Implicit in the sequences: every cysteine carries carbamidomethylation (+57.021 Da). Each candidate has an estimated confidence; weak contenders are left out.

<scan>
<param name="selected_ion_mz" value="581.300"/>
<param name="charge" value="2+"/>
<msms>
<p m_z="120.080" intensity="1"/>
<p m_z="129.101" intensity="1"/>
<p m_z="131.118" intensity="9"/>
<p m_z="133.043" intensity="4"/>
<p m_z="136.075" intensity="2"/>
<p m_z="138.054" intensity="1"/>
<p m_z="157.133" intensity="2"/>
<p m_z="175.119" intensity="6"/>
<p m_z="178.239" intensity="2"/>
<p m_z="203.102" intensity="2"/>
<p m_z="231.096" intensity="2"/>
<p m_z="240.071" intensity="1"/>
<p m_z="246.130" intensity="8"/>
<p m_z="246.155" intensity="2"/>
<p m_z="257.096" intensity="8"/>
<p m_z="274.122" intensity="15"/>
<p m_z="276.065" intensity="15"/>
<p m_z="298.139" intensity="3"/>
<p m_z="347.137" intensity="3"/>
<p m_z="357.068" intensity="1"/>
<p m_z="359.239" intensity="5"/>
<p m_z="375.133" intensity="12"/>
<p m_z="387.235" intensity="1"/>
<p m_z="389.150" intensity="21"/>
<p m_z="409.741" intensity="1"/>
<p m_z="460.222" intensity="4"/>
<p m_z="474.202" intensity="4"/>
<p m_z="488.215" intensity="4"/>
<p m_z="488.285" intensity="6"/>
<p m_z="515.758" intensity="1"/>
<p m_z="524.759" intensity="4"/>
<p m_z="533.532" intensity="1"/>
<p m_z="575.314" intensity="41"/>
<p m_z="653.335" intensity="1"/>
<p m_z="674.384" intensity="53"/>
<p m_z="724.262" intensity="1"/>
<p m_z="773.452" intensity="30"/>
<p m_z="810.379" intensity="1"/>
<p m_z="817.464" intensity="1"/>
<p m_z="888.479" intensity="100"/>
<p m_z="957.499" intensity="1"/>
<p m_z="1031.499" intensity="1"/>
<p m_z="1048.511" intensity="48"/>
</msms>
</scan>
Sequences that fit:
1. ICDVVSELAR | high
Molecular formula: C48H84N14O17S
Theoretical neutral mass: 1160.5860 Da
Explained intensity: 89%
Bond coverage: 9 of 9
Order taken from the database: none
Matched peaks: y1 175.12, y2 246.16, y3 359.24, y4 488.29, y5 575.31, y6 674.38, y7 773.45, y8 888.48, y9 1048.51, y9 2+ 524.76, b2 274.12, b3 389.15, b4 488.22, y9-H2O 2+ 515.76, a2 246.13, a4 460.22, int CD 276.07, int CDV 375.13, int CDVV 474.20, immonium C(cam) 133.04

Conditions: The study covers Spodoptera frugiperda and Trichoplusia ni. Proteolytic enzyme: trypsin. The peak lists were processed by MaxQuant, which moves fragments of known charge to their 1+ m/z.